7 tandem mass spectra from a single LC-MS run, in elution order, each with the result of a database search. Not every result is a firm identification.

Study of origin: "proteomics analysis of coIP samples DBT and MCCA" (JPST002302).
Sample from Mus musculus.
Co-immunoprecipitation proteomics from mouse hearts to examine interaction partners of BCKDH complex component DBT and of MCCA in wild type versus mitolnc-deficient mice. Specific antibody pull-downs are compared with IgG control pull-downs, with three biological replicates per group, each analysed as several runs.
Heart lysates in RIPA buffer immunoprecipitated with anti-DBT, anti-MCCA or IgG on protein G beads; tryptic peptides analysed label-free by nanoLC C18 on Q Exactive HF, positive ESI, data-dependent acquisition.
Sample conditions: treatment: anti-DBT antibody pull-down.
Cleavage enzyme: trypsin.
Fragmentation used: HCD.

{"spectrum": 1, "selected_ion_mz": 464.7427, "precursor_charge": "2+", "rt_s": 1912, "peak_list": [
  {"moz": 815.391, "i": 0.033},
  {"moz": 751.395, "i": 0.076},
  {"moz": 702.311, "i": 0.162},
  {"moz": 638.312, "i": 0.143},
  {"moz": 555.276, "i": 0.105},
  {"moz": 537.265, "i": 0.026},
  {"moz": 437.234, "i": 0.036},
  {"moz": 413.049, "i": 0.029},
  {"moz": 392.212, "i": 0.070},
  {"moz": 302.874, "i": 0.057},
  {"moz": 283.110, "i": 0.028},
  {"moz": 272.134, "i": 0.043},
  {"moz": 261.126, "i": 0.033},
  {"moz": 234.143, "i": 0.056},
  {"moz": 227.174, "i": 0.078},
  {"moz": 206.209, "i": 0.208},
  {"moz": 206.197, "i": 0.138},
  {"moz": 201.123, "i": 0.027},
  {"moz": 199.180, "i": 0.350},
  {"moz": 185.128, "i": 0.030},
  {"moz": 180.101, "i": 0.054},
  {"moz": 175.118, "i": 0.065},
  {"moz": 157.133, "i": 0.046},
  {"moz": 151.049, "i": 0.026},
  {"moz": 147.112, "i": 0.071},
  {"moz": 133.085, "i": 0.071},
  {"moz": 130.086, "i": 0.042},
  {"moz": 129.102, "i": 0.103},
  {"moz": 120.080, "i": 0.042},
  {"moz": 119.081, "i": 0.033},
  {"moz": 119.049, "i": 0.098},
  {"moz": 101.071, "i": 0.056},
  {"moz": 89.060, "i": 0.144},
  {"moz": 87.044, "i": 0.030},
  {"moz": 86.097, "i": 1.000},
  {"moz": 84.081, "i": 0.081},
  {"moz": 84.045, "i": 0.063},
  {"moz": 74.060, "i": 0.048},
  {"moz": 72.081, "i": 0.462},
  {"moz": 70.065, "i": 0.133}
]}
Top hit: IIFM[Dioxidation]GSTK
Conf.: moderate, 75%
Peak annotations: 74.060 [imm(T)], 84.081 [imm(K-NH3)], 86.097 [imm(L/I)], 120.080 [imm(F)], 129.102 [y1-H2O], 130.086 [y1-NH3], 147.112 [y1], 199.180 [a2], 227.174 [b2], 392.212 [y4], 702.311 [y6], 815.391 [y7]

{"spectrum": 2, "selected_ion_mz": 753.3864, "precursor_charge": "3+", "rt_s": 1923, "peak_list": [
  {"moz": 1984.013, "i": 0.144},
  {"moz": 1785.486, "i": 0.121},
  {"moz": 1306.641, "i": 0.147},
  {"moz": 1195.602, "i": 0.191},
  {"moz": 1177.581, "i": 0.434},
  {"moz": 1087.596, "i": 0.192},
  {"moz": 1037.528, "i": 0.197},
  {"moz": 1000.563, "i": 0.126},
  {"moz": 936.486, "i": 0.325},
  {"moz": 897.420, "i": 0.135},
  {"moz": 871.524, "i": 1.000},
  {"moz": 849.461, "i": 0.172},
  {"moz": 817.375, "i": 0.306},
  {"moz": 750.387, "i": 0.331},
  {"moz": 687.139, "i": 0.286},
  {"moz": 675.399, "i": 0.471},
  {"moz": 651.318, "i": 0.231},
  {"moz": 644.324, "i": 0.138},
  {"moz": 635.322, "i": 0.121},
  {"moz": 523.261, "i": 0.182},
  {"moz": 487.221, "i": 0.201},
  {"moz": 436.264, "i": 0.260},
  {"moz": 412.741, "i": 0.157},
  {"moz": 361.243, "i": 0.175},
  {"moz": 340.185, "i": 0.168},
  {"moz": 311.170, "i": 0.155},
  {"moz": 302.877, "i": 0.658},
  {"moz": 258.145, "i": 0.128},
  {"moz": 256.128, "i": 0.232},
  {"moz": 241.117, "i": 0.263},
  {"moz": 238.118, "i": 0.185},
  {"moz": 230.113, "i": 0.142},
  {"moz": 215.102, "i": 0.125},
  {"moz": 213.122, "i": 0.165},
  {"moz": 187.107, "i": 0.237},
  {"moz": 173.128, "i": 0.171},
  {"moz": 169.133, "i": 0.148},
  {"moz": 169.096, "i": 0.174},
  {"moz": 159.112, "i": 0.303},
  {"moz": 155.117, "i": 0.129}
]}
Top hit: [Delta:H(2)C(2)]-DVVM[Oxidation]TQTPASVSEPVGGTVTIK
Conf.: low, 40%
Peak annotations: 213.122 [a2], 238.118 [internal-PAS-H2O], 241.117 [b2], 256.128 [internal-PAS], 258.145 [internal-ASV], 311.170 [internal-PVGG], 340.185 [b3], 361.243 [y3], 436.264 [y9++], 487.221 [b4], 675.399 [y7], 817.375 [b7], 871.524 [y9], 1000.563 [y10], 1087.596 [y11]

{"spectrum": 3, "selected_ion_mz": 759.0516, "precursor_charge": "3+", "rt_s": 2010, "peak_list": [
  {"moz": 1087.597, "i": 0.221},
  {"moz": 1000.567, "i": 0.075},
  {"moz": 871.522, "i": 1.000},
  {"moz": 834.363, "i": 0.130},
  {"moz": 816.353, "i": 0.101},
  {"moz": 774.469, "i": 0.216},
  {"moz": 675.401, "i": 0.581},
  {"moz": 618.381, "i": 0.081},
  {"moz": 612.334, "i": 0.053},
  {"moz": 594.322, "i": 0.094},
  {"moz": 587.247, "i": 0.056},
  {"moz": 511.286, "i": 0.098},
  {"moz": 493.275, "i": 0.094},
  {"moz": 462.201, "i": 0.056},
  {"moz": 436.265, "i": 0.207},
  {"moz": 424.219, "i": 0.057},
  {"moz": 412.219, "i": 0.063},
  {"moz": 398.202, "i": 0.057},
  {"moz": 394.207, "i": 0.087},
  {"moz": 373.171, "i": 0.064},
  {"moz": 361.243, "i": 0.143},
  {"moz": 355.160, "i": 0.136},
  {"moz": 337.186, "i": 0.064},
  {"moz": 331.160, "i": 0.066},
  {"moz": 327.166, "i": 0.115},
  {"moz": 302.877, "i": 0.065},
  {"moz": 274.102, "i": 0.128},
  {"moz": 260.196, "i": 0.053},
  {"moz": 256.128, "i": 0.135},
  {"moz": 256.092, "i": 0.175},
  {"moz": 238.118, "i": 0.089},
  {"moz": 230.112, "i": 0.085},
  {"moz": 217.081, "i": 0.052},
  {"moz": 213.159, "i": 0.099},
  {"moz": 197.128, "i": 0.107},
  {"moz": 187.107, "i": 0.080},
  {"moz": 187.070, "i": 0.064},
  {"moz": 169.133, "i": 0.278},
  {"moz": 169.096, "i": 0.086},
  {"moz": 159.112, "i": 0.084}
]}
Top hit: ADSVMTQTPASVSEPVGGTVTIK
Conf.: moderate, 75%
Peak annotations: 159.112 [internal-SV-CO], 169.096 [internal-PA], 169.133 [internal-PV-CO], 187.070 [b2], 187.107 [internal-SV], 197.128 [internal-PV], 217.081 [internal-SE], 230.112 [internal-TQ], 238.118 [internal-PAS-H2O], 256.092 [b3-H2O], 256.128 [internal-PAS], 260.196 [y2], 274.102 [b3], 327.166 [internal-QTP], 331.160 [internal-TQT], 355.160 [b4-H2O], 361.243 [y3], 373.171 [b4], 398.202 [internal-QTPA], 412.219 [internal-PVGGT], 436.265 [y9++], 462.201 [internal-MTQT], 511.286 [internal-PVGGTV], 587.247 [b6-H2O], 618.381 [y6], 675.401 [y7], 774.469 [y8], 816.353 [b8-H2O], 834.363 [b8], 871.522 [y9], 1000.567 [y10], 1087.597 [y11]

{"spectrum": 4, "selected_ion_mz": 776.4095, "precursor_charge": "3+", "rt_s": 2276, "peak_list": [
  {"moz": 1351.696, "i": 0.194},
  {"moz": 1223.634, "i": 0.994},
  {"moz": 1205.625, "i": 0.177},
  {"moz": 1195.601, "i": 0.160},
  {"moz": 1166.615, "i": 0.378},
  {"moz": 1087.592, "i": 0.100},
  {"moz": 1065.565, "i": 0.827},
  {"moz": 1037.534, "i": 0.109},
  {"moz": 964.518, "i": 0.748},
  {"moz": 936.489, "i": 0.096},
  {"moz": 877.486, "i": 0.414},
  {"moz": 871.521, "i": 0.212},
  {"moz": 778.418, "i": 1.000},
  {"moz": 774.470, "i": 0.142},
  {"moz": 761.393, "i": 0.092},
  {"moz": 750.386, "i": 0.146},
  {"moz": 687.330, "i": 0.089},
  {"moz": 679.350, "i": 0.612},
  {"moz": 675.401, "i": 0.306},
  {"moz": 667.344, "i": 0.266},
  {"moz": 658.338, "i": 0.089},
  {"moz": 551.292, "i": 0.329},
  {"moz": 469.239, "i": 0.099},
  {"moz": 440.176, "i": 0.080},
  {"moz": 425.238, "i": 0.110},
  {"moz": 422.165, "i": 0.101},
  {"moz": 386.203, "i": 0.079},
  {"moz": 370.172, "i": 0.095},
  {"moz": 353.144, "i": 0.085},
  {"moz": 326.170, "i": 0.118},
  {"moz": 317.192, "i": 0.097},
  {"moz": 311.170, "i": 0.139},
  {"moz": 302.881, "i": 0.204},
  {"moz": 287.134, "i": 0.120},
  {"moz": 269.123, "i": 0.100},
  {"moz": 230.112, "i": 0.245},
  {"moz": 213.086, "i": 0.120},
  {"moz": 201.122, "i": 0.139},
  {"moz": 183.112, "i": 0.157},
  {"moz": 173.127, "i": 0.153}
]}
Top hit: [Delta:H(2)C(2)]-ADIVMTQTPASVSEPVGGTVTIK
Conf.: very low, 35%
Peak annotations: 213.086 [b2], 326.170 [b3], 425.238 [b4], 675.401 [y7], 774.470 [y8], 871.521 [y9], 1087.592 [y11]

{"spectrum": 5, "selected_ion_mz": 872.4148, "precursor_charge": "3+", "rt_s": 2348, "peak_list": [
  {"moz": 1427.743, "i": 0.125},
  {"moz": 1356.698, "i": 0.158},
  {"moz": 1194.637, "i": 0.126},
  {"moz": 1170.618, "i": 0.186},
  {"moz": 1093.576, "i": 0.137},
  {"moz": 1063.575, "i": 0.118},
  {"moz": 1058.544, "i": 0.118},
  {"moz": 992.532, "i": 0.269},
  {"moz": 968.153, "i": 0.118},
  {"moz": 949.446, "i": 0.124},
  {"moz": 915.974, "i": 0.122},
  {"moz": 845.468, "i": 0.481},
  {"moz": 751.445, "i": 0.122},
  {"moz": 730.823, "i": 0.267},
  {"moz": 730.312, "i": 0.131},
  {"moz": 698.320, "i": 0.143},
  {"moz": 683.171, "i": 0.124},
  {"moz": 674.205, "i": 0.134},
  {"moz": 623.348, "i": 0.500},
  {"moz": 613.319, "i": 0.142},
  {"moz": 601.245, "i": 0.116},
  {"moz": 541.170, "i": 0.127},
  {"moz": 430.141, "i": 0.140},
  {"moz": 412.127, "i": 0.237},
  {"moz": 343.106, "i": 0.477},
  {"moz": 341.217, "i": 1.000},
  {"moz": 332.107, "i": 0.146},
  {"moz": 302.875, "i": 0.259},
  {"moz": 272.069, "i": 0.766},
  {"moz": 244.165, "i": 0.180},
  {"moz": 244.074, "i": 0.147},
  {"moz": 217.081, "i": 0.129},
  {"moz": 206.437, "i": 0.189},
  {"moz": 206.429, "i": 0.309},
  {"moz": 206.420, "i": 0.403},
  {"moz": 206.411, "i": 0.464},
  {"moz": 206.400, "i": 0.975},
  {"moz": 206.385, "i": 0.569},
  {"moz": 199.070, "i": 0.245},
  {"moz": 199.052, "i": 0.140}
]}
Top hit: SVSTSSYNYMHWYQQKPGQPPK as its M+2 isotope
Conf.: high, 90%
Bonds covered: 6 of 21 | From protein: Rheumatoid factor RF10-2 (Ig Vkappa, Q65ZN3) | Residues: 28-49 | Species: Mus musculus
Peak annotations: 244.165 [y2], 341.217 [y3], 623.348 [y6], 751.445 [y7], 1170.618 [y10], 1356.698 [y11]

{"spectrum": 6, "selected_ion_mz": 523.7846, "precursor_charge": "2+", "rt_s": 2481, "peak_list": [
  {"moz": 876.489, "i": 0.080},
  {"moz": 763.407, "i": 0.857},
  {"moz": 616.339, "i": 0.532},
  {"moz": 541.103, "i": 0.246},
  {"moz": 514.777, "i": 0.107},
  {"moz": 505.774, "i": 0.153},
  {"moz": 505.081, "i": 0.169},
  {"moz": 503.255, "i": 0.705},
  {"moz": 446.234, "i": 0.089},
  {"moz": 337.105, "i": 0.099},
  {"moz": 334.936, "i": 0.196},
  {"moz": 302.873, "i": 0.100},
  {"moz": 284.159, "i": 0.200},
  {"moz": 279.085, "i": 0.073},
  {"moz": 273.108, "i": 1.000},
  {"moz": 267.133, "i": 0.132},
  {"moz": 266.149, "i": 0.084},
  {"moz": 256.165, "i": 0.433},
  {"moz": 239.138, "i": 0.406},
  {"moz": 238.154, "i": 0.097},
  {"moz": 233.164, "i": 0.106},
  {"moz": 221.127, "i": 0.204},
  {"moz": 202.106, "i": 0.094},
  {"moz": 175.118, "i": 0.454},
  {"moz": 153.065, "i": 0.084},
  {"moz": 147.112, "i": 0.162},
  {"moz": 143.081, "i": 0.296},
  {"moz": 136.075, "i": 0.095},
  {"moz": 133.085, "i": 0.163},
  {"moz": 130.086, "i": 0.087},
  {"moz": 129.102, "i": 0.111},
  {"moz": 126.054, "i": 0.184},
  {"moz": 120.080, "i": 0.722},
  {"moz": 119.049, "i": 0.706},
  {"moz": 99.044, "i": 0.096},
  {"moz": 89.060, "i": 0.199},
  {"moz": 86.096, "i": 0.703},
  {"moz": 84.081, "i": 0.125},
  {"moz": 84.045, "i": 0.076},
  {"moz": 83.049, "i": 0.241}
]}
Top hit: [Acetyl]-QIFLGGVDR
Conf.: moderate, 70%
Peak annotations: 84.045 [imm(Q-NH3)], 86.096 [imm(L/I)], 120.080 [imm(F)], 143.081 [a1], 175.118 [y1], 256.165 [a2], 266.149 [b2-H2O], 267.133 [b2-NH3], 284.159 [b2], 446.234 [y4], 503.255 [y5], 514.777 [p-H2O++], 616.339 [y6], 763.407 [y7], 876.489 [y8]

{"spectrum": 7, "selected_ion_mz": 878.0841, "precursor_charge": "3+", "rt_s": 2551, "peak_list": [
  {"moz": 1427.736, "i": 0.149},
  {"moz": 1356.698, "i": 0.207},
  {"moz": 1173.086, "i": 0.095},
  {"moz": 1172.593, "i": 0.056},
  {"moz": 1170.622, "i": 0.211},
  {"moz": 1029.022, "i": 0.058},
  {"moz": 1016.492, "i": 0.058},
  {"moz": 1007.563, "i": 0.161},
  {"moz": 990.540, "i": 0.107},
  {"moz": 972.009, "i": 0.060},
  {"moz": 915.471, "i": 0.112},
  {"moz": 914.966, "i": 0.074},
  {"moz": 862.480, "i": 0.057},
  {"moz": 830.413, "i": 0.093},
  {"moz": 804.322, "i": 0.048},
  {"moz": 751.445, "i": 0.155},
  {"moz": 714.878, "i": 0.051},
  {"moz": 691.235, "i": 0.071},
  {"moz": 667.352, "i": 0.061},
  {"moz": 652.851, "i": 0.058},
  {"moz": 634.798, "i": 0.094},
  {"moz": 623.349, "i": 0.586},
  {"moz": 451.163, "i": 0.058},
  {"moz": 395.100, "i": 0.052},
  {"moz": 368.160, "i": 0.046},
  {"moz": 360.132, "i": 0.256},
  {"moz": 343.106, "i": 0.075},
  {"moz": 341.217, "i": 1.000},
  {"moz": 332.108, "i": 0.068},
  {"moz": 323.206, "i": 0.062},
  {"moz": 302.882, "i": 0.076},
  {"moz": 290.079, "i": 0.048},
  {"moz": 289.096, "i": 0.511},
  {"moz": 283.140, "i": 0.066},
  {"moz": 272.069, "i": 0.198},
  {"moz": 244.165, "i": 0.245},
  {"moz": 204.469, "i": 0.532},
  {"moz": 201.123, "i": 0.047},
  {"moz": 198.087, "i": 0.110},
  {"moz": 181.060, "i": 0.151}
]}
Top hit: unknown